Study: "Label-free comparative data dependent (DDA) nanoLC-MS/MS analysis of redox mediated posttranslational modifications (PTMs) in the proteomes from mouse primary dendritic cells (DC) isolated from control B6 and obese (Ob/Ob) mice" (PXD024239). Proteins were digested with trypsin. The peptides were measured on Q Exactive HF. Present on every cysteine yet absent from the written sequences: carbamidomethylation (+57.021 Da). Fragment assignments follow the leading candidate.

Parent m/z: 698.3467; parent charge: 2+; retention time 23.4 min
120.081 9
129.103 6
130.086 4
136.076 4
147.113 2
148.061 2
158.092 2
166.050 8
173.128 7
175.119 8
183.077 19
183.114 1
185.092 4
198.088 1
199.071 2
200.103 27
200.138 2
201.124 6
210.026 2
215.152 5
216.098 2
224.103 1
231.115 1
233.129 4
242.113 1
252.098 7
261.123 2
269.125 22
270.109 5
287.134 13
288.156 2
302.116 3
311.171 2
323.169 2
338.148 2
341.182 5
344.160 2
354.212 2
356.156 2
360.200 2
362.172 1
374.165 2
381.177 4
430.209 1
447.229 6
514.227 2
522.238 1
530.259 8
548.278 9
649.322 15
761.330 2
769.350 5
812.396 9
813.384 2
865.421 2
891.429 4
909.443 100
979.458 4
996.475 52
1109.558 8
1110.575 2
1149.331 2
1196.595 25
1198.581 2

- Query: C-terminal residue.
  It is arginine (R).

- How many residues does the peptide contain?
  Length: 13 residues.

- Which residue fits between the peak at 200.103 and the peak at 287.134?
  The step is 87.031; serine (S) has residue mass 87.032 and matches it.

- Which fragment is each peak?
  y1 +R	175.119
y3 +AN	360.200
y4 +S	447.229
y5 +T	548.278
y6 +T	649.322
y7 +Y	812.396
y8 +P	909.443
y9 +S	996.475
y10 +L	1109.558
y11 +S	1196.595
b2 +AQ	200.103
b3 +S	287.134
y1-NH3	158.092
y4-NH3	430.209
y8-H2O	891.429
y9-NH3	979.458
b2-NH3	183.077
b3-H2O	269.125
b3-NH3	270.109
int SL-CO	173.128
int SL-H2O	183.114
int SP	185.092
int QS-H2O	198.088
int SL	201.124
int QS	216.098
int PY-CO	233.129
int PY	261.123
int SLS	288.156
int PYT-H2O	344.160
int PYT	362.172
int TSAN	374.165
immonium Y	136.076

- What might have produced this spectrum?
  - AQSLSPYTTSANR, 99%

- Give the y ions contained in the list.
  y1, y3, y4, y5, y6, y7, y8, y9, y10 and y11.